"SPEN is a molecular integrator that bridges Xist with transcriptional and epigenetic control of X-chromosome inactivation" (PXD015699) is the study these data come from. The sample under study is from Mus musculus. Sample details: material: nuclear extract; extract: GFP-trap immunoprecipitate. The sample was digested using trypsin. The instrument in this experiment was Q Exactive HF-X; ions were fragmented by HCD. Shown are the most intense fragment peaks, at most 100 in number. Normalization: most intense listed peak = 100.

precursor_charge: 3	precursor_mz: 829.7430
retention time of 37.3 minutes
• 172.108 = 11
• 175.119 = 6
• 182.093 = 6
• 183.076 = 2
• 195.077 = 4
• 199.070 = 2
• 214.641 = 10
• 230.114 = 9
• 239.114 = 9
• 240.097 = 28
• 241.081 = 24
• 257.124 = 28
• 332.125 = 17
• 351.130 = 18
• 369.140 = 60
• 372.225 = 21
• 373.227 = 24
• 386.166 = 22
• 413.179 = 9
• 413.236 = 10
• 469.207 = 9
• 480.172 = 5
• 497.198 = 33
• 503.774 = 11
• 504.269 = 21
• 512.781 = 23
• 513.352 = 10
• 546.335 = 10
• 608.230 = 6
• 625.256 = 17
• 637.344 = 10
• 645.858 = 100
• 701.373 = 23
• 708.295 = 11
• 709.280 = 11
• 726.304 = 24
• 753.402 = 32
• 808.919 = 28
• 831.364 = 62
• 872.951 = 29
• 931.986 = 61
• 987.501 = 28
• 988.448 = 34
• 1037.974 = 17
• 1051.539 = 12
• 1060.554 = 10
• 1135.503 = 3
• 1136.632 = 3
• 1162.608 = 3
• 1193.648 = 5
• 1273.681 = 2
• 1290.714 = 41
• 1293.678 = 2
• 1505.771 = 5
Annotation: 230.114 internal-QT; 241.081 b2; 257.124 internal-QQ; 351.130 b3-H2O; 369.140 b3; 386.166 internal-EQQ; 480.172 b4-NH3; 497.198 b4; 513.352 y4; 608.230 b5-NH3; 625.256 b5; 637.344 y11-NH3^2; 645.858 y11^2; 701.373 y12-NH3^2; 708.295 b6-H2O; 709.280 b6-NH3; 726.304 b6; 753.402 y13^2; 808.919 y14-NH3^2; 872.951 y15-NH3^2; 931.986 y16^2; 987.501 y17-NH3^2; 1051.539 y18-NH3^2; 1136.632 y9; 1193.648 y10; 1273.681 y11-NH3; 1290.714 y11
Peptide call: [-17.0265]-QEQQQTQQSQPGHNQMLRPIK, almost certain, 99%
Mods: cyclisation to pyroglutamate on the N-terminus | Molecular formula: C103H167N35O35S | Theoretical neutral mass: 2486.2085 Da | Error: -0.5 ppm | Intensity explained: 64% | Cleavages seen: 10 of 20 | Protein: Methylcytosine dioxygenase TET2 (Tet2, Q4JK59) | Protein positions: 907-927 | Observed mass: 2486.207 Da | Stretches of unproven order: Q1-E2, S9-Q10, H13-L17, R18-K21